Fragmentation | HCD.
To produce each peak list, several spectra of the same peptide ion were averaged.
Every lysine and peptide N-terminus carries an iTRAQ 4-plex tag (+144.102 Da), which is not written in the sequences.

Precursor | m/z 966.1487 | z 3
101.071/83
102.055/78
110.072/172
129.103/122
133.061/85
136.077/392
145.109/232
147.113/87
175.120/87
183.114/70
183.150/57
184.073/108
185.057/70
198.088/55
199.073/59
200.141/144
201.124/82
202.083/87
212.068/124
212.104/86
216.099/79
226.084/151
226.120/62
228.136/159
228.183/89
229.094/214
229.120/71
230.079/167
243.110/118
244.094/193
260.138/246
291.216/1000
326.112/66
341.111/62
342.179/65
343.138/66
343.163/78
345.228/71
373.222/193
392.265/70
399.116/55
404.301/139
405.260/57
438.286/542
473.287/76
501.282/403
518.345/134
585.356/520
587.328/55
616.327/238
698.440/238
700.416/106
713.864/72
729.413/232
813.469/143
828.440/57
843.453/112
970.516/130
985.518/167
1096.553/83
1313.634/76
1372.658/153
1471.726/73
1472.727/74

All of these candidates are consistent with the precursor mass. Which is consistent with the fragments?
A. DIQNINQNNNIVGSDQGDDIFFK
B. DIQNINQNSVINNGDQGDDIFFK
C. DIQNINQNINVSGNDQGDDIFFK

A, DIQNINQNNNIVGSDQGDDIFFK. Matched b and y ions by option: 12 for A, 10 for B and 10 for C.

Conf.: secure
Interpreted peaks:
291.216 y1+ +K
438.286 y2+ +F
585.356 y3+ +F
698.440 y4+ +I
813.469 y5+ +D
985.518 y7+ +GD
1372.658 y11+
1471.726 y12+ +V
260.138 b1+ +D
373.222 b2+ +I
501.282 b3+ +Q
970.516 b7+
1096.553 y8-NH3+
345.228 a2+
473.287 a3+
200.141 internal NI-CO
201.124 internal DI-CO
216.099 internal DQ-CO
228.136 internal NI
229.094 internal NN
229.120 internal DI
243.110 internal QN
244.094 internal DQ
342.179 internal NIN
343.138 internal NNN
101.071 imm. Q
145.109 cleaved tag
1472.727 y12+ isotope